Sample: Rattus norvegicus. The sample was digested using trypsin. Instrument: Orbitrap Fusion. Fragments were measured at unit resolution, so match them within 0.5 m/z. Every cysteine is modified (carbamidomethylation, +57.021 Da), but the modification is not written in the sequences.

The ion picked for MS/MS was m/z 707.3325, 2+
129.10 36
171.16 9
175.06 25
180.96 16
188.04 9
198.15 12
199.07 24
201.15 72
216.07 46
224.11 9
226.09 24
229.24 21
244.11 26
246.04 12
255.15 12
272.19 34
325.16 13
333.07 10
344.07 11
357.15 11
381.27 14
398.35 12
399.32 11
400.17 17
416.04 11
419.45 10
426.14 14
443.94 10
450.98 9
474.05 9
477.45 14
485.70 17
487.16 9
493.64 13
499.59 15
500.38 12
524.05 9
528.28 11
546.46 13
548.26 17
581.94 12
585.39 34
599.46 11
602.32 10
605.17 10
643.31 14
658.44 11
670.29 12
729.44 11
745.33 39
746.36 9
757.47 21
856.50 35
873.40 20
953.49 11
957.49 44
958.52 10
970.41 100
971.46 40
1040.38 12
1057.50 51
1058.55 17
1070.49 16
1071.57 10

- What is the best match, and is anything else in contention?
  DLQSPQCGQQPR
Est. probability: 0.99
Not ruled out: none

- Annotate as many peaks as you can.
  y1 175.06
y2 272.19
y3 400.17
y4 528.28
y5 585.39
y6 745.33
y7 873.40
y8 970.41
y8 2+ 485.70
y9 1057.50
b2 229.24
b3 357.15
y2-NH3 255.15
b4-H2O 426.14
a2 201.15
y6 iso1 746.36
y8 iso1 971.46
y9 iso1 1058.55

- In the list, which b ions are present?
  b2 and b3.

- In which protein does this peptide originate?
  E3 ubiquitin-protein ligase SH3RF1 (Sh3rf1, Q71F54), residues 111 to 122.

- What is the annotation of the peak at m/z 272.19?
  m/z 272.19 is due to y2, that is, the last 2 residues (PR), charge 1+.

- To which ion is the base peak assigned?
  The peak at m/z 970.41 is y8: the last 8 residues (PQCGQQPR), charge 1+.